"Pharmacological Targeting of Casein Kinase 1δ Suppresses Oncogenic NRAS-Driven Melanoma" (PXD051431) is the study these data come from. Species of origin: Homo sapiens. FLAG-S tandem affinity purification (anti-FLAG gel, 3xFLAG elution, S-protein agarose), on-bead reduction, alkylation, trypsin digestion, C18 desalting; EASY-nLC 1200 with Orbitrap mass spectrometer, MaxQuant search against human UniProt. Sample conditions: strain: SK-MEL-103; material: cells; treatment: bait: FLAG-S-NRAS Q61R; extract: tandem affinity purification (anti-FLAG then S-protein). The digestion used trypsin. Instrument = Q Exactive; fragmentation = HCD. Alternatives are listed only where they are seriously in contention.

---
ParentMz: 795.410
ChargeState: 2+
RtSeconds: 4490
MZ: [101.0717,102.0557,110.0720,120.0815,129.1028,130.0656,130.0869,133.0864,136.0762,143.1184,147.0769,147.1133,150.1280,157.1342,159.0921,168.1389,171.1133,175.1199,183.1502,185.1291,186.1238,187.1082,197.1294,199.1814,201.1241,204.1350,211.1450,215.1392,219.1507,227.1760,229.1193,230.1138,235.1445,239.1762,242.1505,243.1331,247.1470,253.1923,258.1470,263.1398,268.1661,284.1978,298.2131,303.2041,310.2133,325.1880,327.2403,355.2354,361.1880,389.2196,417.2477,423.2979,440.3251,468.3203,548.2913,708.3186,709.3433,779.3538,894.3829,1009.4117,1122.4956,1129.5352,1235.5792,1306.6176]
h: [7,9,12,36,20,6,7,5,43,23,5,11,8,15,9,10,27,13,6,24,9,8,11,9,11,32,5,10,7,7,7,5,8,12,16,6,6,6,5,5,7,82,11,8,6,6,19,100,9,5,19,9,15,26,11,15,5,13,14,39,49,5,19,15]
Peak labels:
mz,ion
129.1028,y1-H2O
130.0869,y1-NH3
143.1184,a2
147.1133,y1
157.1342,internal IA-CO
171.1133,b2
185.1291,internal IA
186.1238,y2-H2O
187.1082,y2-NH3
199.1814,internal II-CO
201.1241,internal LD-CO
204.1350,y2
227.1760,internal II
229.1193,internal LD
284.1978,b3
298.2131,internal IIA
303.2041,y3
327.2403,a4
355.2354,b4
417.2477,y4
440.3251,a5
468.3203,b5
548.2913,y5
708.3186,y6
779.3538,y7
894.3829,y8
1009.4117,y9
1122.4956,y10
1235.5792,y11
1306.6176,y12
Candidate peptides:
  GIIAILDDAC[Carbamidomethyl]MNVGK, 0.99
Chemical formula: C67H116N18O22S2; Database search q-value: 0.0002; From protein: Unconventional myosin-Id (MYO1D, O94832); Organism: Homo sapiens; Residues whose order the peaks leave open: G1-I2